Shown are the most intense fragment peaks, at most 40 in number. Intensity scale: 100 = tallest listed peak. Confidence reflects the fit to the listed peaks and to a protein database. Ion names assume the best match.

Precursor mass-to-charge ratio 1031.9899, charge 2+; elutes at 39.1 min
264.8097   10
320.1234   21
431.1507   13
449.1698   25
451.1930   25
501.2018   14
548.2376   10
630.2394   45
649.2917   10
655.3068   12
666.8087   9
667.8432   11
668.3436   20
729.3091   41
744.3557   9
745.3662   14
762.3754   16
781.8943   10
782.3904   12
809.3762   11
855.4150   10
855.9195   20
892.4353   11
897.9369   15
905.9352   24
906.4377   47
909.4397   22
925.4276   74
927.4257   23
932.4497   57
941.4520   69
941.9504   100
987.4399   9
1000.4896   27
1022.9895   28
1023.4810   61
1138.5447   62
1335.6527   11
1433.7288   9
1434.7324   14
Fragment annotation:
501.20,y4
630.24,y5 +E
729.31,y6 +V
925.43,y8 +PV
451.19,b4
548.24,b5 +P
649.29,b6 +T
762.38,b7 +L
909.44,b8 +F
1138.54,b10 +TQ
667.84,b12++ +PV
1433.73,b13 +V
781.89,b14++ +E
855.42,b15++ +M(+15.99)
905.94,b16++ +T
941.45,b17++ +A
744.36,b7-H2O
932.45,b17-H2O++
1022.99,p-H2O++
1023.48,p-NH3++
320.12,int. M(+15.99)TA
449.17,int. EM(+15.99)TA
782.39,b14++ M+1
855.92,b15++ M+1
906.44,b16++ M+1
941.95,b17++ M+1
1434.73,b13 M+1
Candidate peptides:
  SPEHPTLFTQPVVEM(+15.99)TAY	99%
Modified residues: oxidation on M15
Chemical formula: C93H139N21O30S
Theoretical neutral mass: 2061.9717 Da
Intensity explained: 82%
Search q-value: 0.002
Protein: Tail terminator (18, Q9B0A3)
Location: 62-79
Precursor neutral mass: 2061.965 Da

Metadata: This sample is of Mycobacterium phage Bxb1 origin. Proteolysis was carried out with trypsin. The instrument used was timsTOF Pro 2.